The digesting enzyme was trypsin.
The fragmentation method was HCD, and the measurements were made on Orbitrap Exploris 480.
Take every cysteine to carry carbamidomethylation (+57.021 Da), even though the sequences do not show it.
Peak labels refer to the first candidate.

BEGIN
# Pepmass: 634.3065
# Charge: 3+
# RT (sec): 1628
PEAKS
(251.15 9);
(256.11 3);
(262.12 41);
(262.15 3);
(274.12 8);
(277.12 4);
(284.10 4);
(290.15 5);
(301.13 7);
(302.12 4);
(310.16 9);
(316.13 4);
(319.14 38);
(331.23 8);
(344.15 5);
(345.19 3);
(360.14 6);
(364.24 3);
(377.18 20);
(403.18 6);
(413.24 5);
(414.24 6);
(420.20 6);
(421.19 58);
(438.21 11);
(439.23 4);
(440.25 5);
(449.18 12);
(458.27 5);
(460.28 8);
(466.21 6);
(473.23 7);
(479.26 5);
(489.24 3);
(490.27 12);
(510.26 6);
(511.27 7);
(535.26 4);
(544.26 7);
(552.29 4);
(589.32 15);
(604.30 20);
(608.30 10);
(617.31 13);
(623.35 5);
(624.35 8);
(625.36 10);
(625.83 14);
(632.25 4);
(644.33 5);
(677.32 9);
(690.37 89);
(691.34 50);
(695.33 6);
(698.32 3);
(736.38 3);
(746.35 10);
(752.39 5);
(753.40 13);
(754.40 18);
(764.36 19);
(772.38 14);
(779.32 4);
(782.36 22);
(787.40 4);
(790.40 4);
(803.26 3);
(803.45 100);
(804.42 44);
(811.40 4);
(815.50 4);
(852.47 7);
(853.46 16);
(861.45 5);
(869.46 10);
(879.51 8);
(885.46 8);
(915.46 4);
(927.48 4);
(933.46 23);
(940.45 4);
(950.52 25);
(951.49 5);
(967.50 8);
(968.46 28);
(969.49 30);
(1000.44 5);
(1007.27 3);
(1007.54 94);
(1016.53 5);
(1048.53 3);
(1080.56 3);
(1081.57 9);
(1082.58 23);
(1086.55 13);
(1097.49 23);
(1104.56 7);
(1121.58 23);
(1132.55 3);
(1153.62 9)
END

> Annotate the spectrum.
y2 +DR = 290.15, y3 +S = 377.18, y4 +I = 490.27, y5 +N = 604.30, y6 +S = 691.34, y7 +L = 804.42, y8 +E = 933.46, b2 +HL = 251.15, b3 +L = 364.24, b4 +D = 479.26, b5 +E = 608.30, b6 +S = 695.33, b7 +S = 782.36, b9 +WE = 1097.49, y4-NH3 = 473.23, y7-NH3 = 787.40, y8-H2O = 915.46, b6-H2O = 677.32, b7-H2O = 764.36

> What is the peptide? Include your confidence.
HLLDESSWELSNISDR
Match probability: 0.99
Likely co-fragmented peptide: FNGFITEELAK (2+), giving b2 = 262.12, b3 = 319.14, y3 = 331.23, y4 = 460.28, b4 = 466.21, y5 = 589.32, y6 = 690.37, y7 = 803.45, y8 = 950.52, y9 = 1007.54, y10 = 1121.58